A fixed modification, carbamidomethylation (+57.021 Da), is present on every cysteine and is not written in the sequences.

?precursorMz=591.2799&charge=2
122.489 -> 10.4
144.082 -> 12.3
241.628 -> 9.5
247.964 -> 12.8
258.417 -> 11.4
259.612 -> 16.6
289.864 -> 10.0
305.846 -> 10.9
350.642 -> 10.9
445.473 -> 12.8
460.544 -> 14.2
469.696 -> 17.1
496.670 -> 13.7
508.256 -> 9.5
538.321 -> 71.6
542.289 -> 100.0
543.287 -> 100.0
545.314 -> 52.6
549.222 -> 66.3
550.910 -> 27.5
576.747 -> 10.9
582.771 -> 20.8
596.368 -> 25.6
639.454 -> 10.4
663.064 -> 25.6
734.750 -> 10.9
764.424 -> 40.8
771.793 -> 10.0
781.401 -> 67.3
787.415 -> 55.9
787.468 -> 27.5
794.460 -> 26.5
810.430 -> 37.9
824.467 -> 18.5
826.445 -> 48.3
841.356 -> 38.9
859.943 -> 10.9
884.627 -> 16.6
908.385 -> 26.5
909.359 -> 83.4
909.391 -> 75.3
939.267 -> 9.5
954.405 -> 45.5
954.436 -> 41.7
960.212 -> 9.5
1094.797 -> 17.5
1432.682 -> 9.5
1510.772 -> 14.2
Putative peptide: RAS[Phospho]PGMIDVR [probable, 90%]
Chemical formula: C45H81N16O17PS | Monoisotopic mass: 1180.5424 Da | Error: +2.4 ppm | Intensity explained: 22% | Cleavages seen: 4 of 9 | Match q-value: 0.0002 | Source protein: Kinesin-like protein KIF7 (KIF7, Q2M1P5) | Observed mass: 1180.545 Da
Peaks accounted for:
- y7, 787.415
- y8, 954.405
- b5, 549.222
- b8, 908.385
- parent-H3PO4²⁺, 542.289
- parent-NH3²⁺, 582.771

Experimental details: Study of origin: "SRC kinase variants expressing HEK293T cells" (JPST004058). The sample derives from Homo sapiens. Sample details: strain: HEK293T; material: cell lysate; extract: TiO2 phosphopeptide enrichment. Digestion enzyme: trypsin.